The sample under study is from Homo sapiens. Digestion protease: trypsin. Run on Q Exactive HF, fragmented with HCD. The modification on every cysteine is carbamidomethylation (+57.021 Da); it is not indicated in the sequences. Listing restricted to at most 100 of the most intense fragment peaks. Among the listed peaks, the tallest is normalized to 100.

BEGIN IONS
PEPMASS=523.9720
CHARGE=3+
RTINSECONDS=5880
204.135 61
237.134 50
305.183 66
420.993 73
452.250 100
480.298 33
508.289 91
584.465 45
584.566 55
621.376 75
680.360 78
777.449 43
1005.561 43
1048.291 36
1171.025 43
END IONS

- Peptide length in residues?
  14 residues long.

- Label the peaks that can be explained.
  y2 +GK: 204.135
y3 +T: 305.183
y4 +F: 452.250
y6 +DI: 680.360
b4: 508.289
b5 +L: 621.376
b9: 1005.561
int(VH): 237.134

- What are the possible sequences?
  AK[+72.0211]VHLVGIDIFTGK
Assignment confidence: 90%

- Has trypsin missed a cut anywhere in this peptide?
  It has none.